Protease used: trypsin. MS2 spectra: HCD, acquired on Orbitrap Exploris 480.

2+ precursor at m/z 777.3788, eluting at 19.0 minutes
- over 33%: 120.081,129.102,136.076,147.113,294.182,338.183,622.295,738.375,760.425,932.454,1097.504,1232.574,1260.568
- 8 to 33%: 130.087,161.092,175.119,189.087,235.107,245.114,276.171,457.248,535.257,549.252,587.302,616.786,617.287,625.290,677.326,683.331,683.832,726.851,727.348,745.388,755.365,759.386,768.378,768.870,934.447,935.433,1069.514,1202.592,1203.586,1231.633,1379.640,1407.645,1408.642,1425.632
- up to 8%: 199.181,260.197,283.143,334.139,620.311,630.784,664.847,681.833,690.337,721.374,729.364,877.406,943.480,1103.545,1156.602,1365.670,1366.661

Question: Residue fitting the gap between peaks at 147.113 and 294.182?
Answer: They sit 147.069 apart, and that matches phenylalanine (F) (residue mass 147.068).

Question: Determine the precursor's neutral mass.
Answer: Applying (m/z − 1.00728) × 2 yields 1552.743 Da.

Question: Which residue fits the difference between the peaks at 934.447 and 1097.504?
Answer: That is a gap of 163.057, so it matches tyrosine (Y) (residue mass 163.063).

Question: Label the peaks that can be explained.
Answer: y1 147.113; y2 294.182; y3 457.248; y4 620.311; y5 677.326; y8 932.454; y10 1202.592; y11 1365.670; y11^2 683.331; y12^2 726.851; b2 189.087; b5 622.295; b8 877.406; b9 934.447; b10 1097.504; b10^2 549.252; b11 1260.568; b11^2 630.784; b12 1407.645; y1-18 129.102; y1-17 130.087; y2-18 276.171; b3-18 334.139; a2 161.092; a10 1069.514; a11 1232.574; a12 1379.640; prec-18^2 768.378; prec-17^2 768.870; F immonium 120.081; Y immonium 136.076; y11^2 M+1 683.832; y12^2 M+1 727.348; y10 M+1 1203.586; b12 M+1 1408.642

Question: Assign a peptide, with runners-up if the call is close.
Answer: TSYNRPGTGYYFK
Conf.: very high, 99%

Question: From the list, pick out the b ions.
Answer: b2, b5, b8, b9, b10, b11 and b12.